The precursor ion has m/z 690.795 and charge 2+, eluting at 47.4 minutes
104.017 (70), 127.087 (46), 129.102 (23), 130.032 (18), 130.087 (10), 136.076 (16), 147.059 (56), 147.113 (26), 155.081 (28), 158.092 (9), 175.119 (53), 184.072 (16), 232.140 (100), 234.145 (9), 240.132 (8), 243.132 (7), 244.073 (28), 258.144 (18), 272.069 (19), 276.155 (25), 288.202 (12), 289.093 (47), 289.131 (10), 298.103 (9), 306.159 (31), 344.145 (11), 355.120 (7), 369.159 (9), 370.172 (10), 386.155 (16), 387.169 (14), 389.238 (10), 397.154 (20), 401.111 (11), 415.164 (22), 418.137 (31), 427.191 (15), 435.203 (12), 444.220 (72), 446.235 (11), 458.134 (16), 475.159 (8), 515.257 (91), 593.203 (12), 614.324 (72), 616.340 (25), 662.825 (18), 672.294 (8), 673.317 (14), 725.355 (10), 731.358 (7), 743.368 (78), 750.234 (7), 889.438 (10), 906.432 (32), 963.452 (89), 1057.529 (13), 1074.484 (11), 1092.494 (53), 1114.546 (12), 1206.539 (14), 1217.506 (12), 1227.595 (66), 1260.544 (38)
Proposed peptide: C[+71.0371]NEGYEVAPDGR
P(correct): 0.90
Formula: C56H85N17O22S
Theoretical neutral mass: 1379.5776 Da
Intensity explained: 54%
Bond coverage: 10 of 11
Protein match: Fibrillin-1 (Fbn1, Q61554)
Organism: Mus musculus
Observed mass: 1379.575 Da
Order not fixed by the main ion series: P9-D10
Annotated peaks:
104.017 70 ?
127.087 46 ?
129.102 23 ?
130.032 18 ?
130.087 10 ?
136.076 16 immonium Y
147.059 56 a1
147.113 26 ?
155.081 28 ?
158.092 9 y1-17
175.119 53 y1
184.072 16 ?
232.140 100 y2
234.145 9 ?
240.132 8 ?
243.132 7 ?
244.073 28 ?
258.144 18 ?
272.069 19 b2-17
276.155 25 ?
288.202 12 ?
289.093 47 b2
289.131 10 ?
298.103 9 ?
306.159 31 ?
344.145 11 ?
355.120 7 ?
369.159 9 ?
370.172 10 ?
386.155 16 ?
387.169 14 ?
389.238 10 ?
397.154 20 ?
401.111 11 b3-17
415.164 22 ?
418.137 31 b3
427.191 15 y4-17
435.203 12 ?
444.220 72 y4
446.235 11 ?
458.134 16 b4-17
475.159 8 b4
515.257 91 y5
593.203 12 ?
614.324 72 y6
616.340 25 ?
662.825 18 ?
672.294 8 ?
673.317 14 ?
725.355 10 y7-18
731.358 7 ?
743.368 78 y7
750.234 7 b6-17
889.438 10 ?
906.432 32 y8
963.452 89 y9
1057.529 13 ?
1074.484 11 y10-18
1092.494 53 y10
1114.546 12 ?
1206.539 14 y11
1217.506 12 ?
1227.595 66 ?
1260.544 38 ?

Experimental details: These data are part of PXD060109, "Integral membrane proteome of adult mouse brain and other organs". Species sampled: Mus musculus. Sample details: genotype: wild type; material: skeletal muscle; extract: integral membrane fraction (carbonate-extracted); time: adult. Proteolysis: trypsin.